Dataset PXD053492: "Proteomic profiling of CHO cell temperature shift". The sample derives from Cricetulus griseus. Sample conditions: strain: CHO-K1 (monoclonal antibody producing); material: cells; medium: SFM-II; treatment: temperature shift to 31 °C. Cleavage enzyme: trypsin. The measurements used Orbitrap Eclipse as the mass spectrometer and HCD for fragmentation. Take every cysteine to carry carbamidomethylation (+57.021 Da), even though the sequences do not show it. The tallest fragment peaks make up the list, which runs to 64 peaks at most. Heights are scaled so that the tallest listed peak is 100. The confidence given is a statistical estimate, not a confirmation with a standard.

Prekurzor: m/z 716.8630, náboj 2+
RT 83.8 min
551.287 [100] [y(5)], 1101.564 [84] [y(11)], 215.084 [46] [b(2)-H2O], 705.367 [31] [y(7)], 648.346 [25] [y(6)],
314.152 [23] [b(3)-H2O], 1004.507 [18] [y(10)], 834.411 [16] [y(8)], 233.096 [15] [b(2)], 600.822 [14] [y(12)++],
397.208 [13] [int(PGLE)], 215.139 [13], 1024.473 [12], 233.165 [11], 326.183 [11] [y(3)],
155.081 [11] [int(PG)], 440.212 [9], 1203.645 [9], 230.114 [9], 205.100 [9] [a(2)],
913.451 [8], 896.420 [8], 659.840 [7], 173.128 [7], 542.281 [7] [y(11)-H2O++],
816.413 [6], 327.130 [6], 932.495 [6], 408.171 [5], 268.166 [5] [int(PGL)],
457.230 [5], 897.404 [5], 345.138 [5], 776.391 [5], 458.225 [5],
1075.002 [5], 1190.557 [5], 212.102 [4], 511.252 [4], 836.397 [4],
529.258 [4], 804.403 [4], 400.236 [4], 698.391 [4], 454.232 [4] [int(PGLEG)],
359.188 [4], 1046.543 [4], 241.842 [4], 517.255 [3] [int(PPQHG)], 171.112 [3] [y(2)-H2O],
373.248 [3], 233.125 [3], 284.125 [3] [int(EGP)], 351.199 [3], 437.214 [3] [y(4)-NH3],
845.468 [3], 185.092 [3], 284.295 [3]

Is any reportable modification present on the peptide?
Negative.

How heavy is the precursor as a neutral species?
A neutral mass of 1431.711 Da follows from (m/z − 1.00728) × 2.

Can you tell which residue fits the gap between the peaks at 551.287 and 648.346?
The two peaks differ by 97.059; this matches proline (P), residue mass 97.053.

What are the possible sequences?
MTVPGLEGPPQHGL (prob. 99%)